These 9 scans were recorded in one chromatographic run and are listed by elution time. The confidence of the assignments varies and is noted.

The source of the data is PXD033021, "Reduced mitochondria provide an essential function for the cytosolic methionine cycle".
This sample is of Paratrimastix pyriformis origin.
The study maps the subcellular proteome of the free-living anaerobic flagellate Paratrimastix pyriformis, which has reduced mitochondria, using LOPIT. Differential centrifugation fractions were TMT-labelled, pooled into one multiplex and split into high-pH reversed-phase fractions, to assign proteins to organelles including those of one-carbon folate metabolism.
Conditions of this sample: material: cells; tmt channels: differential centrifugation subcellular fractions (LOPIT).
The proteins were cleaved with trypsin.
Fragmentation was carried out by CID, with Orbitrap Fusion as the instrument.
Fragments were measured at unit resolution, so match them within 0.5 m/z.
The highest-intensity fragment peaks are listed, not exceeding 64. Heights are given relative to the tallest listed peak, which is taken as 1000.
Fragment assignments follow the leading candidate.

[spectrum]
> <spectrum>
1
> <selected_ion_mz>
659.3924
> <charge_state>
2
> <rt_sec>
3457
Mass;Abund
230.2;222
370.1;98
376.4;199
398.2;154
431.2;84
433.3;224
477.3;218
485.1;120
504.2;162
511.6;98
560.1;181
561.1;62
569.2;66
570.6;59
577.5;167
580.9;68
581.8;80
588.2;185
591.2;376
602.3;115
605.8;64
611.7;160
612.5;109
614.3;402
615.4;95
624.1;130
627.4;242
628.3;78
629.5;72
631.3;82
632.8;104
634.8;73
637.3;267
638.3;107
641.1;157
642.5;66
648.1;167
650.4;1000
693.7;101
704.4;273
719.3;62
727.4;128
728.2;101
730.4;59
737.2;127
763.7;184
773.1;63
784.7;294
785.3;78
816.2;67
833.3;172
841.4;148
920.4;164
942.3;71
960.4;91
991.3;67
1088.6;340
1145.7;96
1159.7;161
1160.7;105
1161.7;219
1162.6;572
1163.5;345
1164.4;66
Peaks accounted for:
376.4 → y1+
477.3 → y2+
591.2 → y3+
704.4 → y4+
833.3 → y5+
920.4 → y6+
991.3 → y7+
398.2 → b2+
485.1 → b3+
614.3 → b4+
727.4 → b5+
841.4 → b6+
942.3 → b7+
370.1 → a2+
650.4 → p-H2O++
615.4 → b4+ 13C
Peptide matches:
* (+229.16)-PASEINTK(+229.16), probability 99%
Share of listed intensity explained: 35%
Backbone bonds with an ion: 7 of 7
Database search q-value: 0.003
Taxon: Paratrimastix pyriformis

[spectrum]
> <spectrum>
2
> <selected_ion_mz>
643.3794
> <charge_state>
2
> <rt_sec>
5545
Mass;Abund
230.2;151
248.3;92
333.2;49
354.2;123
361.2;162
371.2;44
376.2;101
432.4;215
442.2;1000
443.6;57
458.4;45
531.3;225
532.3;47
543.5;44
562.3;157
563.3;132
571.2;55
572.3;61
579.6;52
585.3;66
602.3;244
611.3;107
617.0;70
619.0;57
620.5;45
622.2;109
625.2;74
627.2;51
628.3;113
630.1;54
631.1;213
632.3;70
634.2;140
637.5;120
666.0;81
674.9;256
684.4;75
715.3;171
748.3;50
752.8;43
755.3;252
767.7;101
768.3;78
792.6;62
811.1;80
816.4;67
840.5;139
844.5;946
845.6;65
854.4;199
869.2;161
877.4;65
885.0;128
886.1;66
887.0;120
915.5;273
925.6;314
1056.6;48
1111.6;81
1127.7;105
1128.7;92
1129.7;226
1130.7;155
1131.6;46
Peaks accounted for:
371.2 → y3+
442.2 → y4+
571.2 → y5+
684.4 → y6+
755.3 → y7+
854.4 → y8+
925.6 → y9+
361.2 → b1+
531.3 → b3+
602.3 → b4+
715.3 → b5+
844.5 → b6+
915.5 → b7+
1111.6 → b9+
354.2 → y3-NH3+
585.3 → b4-NH3+
333.2 → a1+
816.4 → a6+
634.2 → p-H2O++
532.3 → b3+ 13C
845.6 → b6+ 13C
Peptide matches:
* (+229.16)-MAVALEAPVR, probability 99%
Share of listed intensity explained: 52%
Backbone bonds with an ion: 8 of 9
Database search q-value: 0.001
Taxon: Paratrimastix pyriformis

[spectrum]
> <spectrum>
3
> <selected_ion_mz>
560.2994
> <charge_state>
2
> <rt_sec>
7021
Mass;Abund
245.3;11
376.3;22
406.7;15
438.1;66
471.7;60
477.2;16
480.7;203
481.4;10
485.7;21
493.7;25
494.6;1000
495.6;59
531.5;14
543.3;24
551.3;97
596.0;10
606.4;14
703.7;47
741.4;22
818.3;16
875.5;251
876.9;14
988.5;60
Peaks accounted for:
245.3 → y2+
543.3 → b3+
818.3 → b5+
875.5 → b6+
988.5 → b7+
551.3 → p-H2O++
Peptide matches:
* (+229.16)-LAEC(+57.02)DGIL, probability 99%
Share of listed intensity explained: 22%
Backbone bonds with an ion: 4 of 7
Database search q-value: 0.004
Taxon: Paratrimastix pyriformis

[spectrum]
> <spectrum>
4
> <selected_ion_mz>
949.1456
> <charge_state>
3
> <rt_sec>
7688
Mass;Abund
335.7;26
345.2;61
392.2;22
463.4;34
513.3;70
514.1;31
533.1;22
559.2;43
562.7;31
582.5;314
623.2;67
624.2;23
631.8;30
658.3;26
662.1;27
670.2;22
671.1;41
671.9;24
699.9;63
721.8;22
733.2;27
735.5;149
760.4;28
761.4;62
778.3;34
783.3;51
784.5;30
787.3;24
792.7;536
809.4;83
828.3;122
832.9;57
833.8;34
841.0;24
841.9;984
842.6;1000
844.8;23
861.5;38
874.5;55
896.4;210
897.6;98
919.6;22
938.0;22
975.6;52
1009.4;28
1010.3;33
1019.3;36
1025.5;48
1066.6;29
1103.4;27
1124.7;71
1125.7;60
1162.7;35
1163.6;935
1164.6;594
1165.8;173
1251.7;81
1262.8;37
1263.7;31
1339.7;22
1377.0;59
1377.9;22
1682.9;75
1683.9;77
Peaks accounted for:
463.4 → y2+
623.2 → y3+
809.4 → y4+
1066.6 → y7+
1163.6 → y8+
582.5 → y8++
1262.8 → y9+
631.8 → y9++
861.5 → y14++
345.2 → b1+
670.2 → b4+
335.7 → b4++
392.2 → b5++
1025.5 → b7+
513.3 → b7++
1124.7 → b8+
699.9 → b11++
735.5 → b12++
792.7 → b13++
1682.9 → b14+
841.9 → b14++
1019.3 → b18++
896.4 → y5+ or b6+
624.2 → y3+ 13C
1125.7 → b8+ 13C
1164.6 → y8+ 13C
1263.7 → y9+ 13C
1683.9 → b14+ 13C
Peptide matches:
* (+229.16)-N(+0.98)GMHIIEVGC(+57.02)GANVPGLSWC(+57.02)SK(+229.16), probability 95%
Share of listed intensity explained: 65%
Backbone bonds with an ion: 13 of 21
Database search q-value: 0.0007
Taxon: Paratrimastix pyriformis

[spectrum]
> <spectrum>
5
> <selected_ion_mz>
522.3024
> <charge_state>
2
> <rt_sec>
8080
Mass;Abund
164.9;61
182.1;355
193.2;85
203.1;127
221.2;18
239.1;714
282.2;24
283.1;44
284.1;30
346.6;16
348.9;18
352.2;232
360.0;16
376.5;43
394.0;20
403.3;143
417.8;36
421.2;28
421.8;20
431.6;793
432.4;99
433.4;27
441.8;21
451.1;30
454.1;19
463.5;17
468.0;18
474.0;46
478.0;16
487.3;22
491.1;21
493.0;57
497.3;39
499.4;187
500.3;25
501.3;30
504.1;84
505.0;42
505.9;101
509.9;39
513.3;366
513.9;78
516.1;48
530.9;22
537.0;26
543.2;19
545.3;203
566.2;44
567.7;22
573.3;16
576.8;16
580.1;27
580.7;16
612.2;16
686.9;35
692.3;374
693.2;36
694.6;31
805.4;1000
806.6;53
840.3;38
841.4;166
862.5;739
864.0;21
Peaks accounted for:
182.1 → y1+
239.1 → y2+
352.2 → y3+
499.4 → y4+
432.4 → b2+
545.3 → b3+
692.3 → b4+
805.4 → b5+
862.5 → b6+
513.3 → p-H2O++
433.4 → b2+ 13C
500.3 → y4+ 13C
693.2 → b4+ 13C
806.6 → b5+ 13C
Peptide matches:
* (+229.16)-TTIFLGY, probability 98%
Share of listed intensity explained: 61%
Backbone bonds with an ion: 5 of 6
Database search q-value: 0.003
Taxon: Paratrimastix pyriformis

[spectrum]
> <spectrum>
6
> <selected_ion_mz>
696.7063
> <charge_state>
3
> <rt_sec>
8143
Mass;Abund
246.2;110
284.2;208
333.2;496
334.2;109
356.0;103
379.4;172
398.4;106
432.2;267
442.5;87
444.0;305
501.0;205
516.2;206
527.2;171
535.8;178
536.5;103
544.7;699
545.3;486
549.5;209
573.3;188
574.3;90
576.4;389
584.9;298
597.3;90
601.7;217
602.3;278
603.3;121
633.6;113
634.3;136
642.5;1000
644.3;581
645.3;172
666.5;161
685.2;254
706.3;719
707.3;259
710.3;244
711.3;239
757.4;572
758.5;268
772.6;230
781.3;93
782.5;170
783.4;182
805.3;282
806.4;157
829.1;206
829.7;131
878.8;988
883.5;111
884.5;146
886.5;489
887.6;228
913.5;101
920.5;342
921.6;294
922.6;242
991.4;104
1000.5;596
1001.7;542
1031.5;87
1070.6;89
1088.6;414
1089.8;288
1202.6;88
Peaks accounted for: nothing assigned
Peptide matches: unassigned

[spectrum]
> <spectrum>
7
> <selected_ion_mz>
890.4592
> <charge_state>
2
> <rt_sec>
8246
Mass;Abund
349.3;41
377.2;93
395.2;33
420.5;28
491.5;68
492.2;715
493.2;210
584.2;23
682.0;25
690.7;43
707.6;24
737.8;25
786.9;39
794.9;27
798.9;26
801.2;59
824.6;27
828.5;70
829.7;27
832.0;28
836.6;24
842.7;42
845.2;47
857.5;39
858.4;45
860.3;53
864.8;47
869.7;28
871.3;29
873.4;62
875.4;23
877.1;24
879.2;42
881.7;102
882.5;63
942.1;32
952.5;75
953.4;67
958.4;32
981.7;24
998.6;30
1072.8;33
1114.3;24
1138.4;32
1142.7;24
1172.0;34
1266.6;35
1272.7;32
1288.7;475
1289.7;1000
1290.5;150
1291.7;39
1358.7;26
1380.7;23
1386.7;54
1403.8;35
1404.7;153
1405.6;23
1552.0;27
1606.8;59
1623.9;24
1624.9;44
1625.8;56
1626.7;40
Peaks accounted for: nothing assigned
Peptide matches: not identified

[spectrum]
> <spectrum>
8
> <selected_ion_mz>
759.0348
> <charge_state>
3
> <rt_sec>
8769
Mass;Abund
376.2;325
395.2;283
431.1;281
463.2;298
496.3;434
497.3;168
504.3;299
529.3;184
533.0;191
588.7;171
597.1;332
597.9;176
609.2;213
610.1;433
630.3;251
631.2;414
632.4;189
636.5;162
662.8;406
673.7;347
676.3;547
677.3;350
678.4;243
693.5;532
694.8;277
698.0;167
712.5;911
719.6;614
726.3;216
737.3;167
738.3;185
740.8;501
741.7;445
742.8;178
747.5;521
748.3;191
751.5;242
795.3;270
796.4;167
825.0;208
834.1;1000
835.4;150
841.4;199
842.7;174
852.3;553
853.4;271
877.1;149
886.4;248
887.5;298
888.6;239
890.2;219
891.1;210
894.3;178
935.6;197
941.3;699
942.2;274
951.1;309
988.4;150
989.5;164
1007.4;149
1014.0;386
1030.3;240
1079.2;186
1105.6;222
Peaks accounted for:
395.2 → y3+
496.3 → y4+
609.2 → y5+
795.3 → y6+
852.3 → y7+
894.3 → b7+
1007.4 → b8+
597.1 → b10++
662.8 → b11++
712.5 → b12++
740.8 → b13++
834.1 → b14++
941.3 → b16++
835.4 → y7-NH3+
989.5 → b8-H2O+
825.0 → b14-H2O++
497.3 → y4+ 13C
796.4 → y6+ 13C
853.4 → y7+ 13C
Peptide matches:
* (+229.16)-M(+15.99)ASC(+57.02)GAALGEMVGWLTYGR, probability 90%
Share of listed intensity explained: 36%
Backbone bonds with an ion: 9 of 18
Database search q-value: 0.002
Taxon: Paratrimastix pyriformis

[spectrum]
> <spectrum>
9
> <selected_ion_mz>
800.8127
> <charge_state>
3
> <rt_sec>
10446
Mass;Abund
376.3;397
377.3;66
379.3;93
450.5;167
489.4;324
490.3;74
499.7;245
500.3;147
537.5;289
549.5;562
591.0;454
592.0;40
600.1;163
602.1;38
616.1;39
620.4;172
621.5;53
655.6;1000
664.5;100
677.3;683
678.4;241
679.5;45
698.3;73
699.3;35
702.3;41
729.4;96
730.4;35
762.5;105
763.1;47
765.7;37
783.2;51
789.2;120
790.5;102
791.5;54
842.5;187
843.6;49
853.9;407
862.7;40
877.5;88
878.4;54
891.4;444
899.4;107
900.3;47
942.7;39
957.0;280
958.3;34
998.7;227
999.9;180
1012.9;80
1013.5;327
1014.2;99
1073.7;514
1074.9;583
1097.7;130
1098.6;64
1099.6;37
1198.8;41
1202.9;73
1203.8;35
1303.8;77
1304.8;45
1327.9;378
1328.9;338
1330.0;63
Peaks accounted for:
376.3 → y1+
489.4 → y2+
620.4 → y3+
677.3 → y4+
790.5 → y5+
877.5 → y6+
1073.7 → y8+
537.5 → y8++
602.1 → y9++
1303.8 → y10+
729.4 → b5+
842.5 → b6+
450.5 → b7++
998.7 → b8+
1097.7 → b9+
549.5 → b9++
1198.8 → b10+
600.1 → b10++
664.5 → b11++
762.5 → b13++
862.7 → b15++
891.4 → b16++
957.0 → b17++
1013.5 → b18++
591.0 → b10-H2O++
655.6 → b11-H2O++
377.3 → y1+ 13C
490.3 → y2+ 13C
621.5 → y3+ 13C
678.4 → y4+ 13C
730.4 → b5+ 13C
791.5 → y5+ 13C
843.6 → b6+ 13C
878.4 → y6+ 13C
999.9 → b8+ 13C
1098.6 → b9+ 13C
1304.8 → y10+ 13C
Peptide matches:
* (+229.16)-N(+0.98)GTLLIGVVTEPVSLGMIK(+229.16), probability 90%
Share of listed intensity explained: 70%
Backbone bonds with an ion: 13 of 18
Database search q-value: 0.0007